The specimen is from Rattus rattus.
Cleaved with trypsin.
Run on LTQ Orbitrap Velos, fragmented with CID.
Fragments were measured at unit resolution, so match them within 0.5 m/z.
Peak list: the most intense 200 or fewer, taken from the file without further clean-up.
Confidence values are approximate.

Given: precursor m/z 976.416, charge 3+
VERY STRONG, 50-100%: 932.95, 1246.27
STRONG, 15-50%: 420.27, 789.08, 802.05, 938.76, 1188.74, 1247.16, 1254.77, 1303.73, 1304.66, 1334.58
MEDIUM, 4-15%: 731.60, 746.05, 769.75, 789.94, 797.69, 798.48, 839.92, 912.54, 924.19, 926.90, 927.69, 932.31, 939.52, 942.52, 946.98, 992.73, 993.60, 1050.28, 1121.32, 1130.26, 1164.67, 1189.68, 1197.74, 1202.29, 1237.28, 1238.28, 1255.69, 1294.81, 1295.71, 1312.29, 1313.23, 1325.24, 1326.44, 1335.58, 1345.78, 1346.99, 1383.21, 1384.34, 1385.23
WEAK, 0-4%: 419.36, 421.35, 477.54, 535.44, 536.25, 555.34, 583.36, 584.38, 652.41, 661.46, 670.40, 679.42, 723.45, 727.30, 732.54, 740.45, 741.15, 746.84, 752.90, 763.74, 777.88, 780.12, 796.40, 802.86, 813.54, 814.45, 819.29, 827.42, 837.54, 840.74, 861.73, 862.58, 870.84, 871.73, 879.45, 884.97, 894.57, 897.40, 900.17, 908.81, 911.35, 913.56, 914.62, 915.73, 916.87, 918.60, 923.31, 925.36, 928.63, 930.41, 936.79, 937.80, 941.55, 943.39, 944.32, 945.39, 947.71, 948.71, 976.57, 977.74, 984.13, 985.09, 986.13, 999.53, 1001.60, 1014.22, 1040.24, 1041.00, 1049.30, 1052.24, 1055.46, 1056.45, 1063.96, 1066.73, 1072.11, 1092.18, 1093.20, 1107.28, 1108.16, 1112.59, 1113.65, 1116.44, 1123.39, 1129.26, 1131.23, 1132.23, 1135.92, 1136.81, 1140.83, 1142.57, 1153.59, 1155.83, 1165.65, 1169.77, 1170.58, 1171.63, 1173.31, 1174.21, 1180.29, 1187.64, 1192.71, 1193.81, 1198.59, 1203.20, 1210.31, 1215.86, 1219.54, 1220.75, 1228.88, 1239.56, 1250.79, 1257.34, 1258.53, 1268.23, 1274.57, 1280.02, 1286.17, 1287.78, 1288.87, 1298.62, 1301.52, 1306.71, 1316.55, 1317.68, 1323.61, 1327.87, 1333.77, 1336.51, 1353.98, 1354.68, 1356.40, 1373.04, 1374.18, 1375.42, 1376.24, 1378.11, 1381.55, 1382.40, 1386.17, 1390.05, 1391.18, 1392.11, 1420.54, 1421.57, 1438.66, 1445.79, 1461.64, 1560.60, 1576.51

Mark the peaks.
1274.57 y(11), 797.69 y(13)++ +RY, 1254.77 y(22)++, 420.27 b(1) +(itraq8)-D, 583.36 b(2) +Y, 727.30 b(4) +SG, 814.45 b(5) +S, 942.52 b(6) +Q, 999.53 b(7) +G, 1219.54 b(9) +GY, 1334.58 b(10) +D, 1202.29 b(19)++, 802.05 b(19)+++, 421.35 b(1) M+1, 943.39 b(6) M+1, 1335.58 b(10) M+1

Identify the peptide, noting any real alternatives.
(itraq8)-DYSGSQGGYDRYSGGNYRDNYDN
Confidence in the match: firm, 99%

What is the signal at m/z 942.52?
Identity of m/z 942.52: b(6) - the first 6 residues (DYSGSQ), charge 1+.